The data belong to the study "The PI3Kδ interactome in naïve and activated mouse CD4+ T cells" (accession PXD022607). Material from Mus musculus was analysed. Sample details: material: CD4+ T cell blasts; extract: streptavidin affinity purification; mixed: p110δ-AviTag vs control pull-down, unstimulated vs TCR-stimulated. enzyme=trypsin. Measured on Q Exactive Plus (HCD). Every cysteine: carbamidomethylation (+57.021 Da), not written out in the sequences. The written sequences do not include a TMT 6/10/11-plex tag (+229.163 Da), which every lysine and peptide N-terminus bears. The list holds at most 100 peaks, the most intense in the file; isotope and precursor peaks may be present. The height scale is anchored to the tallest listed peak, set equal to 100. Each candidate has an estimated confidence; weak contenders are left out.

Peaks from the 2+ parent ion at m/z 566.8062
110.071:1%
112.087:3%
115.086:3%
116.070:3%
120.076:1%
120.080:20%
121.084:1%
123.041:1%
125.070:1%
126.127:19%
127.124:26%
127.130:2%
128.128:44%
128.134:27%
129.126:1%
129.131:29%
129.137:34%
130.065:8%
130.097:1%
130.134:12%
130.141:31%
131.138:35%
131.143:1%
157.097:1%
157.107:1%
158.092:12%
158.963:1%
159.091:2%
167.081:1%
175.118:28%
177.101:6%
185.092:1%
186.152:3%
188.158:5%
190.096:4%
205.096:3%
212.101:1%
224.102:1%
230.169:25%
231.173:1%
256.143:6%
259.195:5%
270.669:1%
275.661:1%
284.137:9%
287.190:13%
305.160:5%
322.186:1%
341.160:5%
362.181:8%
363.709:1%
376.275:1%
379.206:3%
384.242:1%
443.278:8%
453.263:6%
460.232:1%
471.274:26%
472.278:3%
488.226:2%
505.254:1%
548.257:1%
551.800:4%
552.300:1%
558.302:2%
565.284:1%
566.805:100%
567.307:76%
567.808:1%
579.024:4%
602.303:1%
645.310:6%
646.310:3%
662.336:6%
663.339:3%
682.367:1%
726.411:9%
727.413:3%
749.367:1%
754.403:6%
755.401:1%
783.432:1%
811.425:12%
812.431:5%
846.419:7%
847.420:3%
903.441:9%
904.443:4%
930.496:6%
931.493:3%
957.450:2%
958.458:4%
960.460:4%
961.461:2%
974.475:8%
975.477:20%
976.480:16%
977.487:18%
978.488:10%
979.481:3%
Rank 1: GPSPWGFR (very strong, 99%)
Formula: C51[13C]4H78N13[15N]O12; Mass error: -4.4 ppm; Intensity explained: 81%; Bond coverage: 6 of 7; Protein: PDZ and LIM domain protein 4 (Pdlim4, P70271); Species: Mus musculus; Neutral mass: 1131.598 Da
Explained peaks: imm(R-NH3) at 112.09; imm(F) at 120.08; imm(F) iso1 at 121.08; reporter ion at 126.13; reporter ion at 127.12; reporter ion at 127.13; reporter ion at 128.13; reporter ion at 128.13; reporter ion at 129.13; reporter ion at 129.13; reporter ion at 129.14; reporter ion at 130.13; reporter ion at 130.14; reporter ion at 131.14; reporter ion at 131.14; internal PS-CO at 157.10; y1-H2O at 157.11; y1-NH3 at 158.09; imm(W) at 159.09; internal PS-H2O at 167.08; y1 at 175.12; internal GF-CO at 177.10; internal PS at 185.09; internal GF at 205.10; intact tag at 230.17; intact tag iso1 at 231.17; internal PW-CO at 256.14; a1 at 259.20; internal PW at 284.14; b1 at 287.19; y2-NH3 at 305.16; y2 at 322.19; internal PWG at 341.16; y3-NH3 at 362.18; y3 at 379.21; b2 at 384.24; a3 at 443.28; b3-H2O at 453.26; b3 at 471.27; b3 iso1 at 472.28; internal PWGF at 488.23; y4-NH3 at 548.26; parent++ at 566.81; parent++ iso1 at 567.31; parent++ iso2 at 567.81; y5-NH3 at 645.31; y5-NH3 iso1 at 646.31; y5 at 662.34; y5 iso1 at 663.34; a5 at 726.41; a5 iso1 at 727.41; y6 at 749.37; b5 at 754.40; b5 iso1 at 755.40; a6 at 783.43; b6 at 811.43; b6 iso1 at 812.43; y7 at 846.42; y7 iso1 at 847.42